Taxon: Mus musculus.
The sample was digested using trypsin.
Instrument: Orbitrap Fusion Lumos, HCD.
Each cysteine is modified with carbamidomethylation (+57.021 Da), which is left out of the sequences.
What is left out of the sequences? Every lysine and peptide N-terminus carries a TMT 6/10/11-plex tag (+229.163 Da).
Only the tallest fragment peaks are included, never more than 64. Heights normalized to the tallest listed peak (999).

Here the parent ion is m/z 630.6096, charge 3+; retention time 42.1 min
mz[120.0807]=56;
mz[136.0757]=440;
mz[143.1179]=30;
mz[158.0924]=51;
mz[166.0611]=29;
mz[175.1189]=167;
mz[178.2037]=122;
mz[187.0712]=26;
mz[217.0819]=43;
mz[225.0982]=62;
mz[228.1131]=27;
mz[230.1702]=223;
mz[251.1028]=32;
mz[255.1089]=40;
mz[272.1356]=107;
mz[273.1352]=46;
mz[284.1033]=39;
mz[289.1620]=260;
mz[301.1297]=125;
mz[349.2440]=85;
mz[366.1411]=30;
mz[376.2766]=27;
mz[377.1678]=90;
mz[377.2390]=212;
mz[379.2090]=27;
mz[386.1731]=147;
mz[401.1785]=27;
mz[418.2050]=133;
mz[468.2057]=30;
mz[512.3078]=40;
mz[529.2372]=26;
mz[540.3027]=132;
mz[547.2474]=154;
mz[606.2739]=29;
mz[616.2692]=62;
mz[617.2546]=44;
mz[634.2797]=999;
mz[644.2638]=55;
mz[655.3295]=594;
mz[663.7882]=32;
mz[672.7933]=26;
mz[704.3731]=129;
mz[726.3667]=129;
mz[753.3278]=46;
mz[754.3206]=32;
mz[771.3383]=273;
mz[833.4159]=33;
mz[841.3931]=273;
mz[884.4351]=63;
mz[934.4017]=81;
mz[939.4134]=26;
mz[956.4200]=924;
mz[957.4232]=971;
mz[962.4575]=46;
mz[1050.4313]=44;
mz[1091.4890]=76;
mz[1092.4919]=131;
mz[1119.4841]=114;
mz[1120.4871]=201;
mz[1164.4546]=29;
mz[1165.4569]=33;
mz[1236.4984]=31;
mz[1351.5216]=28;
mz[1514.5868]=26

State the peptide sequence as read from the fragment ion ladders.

With m/z 630.6096 and charge 3+, the precursor has a neutral mass of 1888.807 Da.

y ladder from the C-terminus, baseline water + proton = 19.018:
y1 175.1189: +156.1011 = R
y2 289.1620: +114.0431 = N
y3 418.2050: +129.0430 = E
y4 547.2474: +129.0424 = E
y5 634.2797: +87.0323 = S
y6 771.3383: +137.0586 = H
y7 934.4017: +163.0634 = Y
y9 1164.4546: +230.0529 = a gap consistent with D + D
Taking the last y ion from MH+ leaves 725.36 = a gap, not read here

b ladder from the N-terminus, baseline proton = 1.007:
b1 377.2390: +376.2317 = F with the terminal +229.16
b2 540.3027: +163.0637 = Y
b3 655.3295: +115.0268 = D
b4 726.3667: +71.0372 = A
b5 841.3931: +115.0264 = D
b6 956.4200: +115.0269 = D
b7 1119.4841: +163.0641 = Y

It matches FYDADDYHSEENR, which is 1888.807 Da by calculation.

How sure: 0.99
Peak identities: 120.0807: immonium F; 136.0757: immonium Y; 158.0924: y1-NH3+; 175.1189: y1+; 187.0712: int(DA); 217.0819: int(SE); 225.0982: int(HS); 230.1702: tag ion; 272.1356: y2-NH3+; 273.1352: int(YH-CO); 289.1620: y2+; 301.1297: int(YH); 349.2440: a1+; 377.1678: y6-H2O++; 377.2390: b1+; 386.1731: y6++; 401.1785: y3-NH3+; 418.2050: y3+; 512.3078: a2+; 529.2372: y4-H2O+; 540.3027: b2+; 547.2474: y4+; 616.2692: y5-H2O+; 617.2546: y5-NH3+; 634.2797: y5+; 655.3295: b3+; 726.3667: b4+; 753.3278: y6-H2O+; 771.3383: y6+; 841.3931: b5+; 934.4017: y7+; 956.4200: b6+; 957.4232: b6+ isotope; 1091.4890: a7+; 1119.4841: b7+; 1164.4546: y9+; 1165.4569: y9+ isotope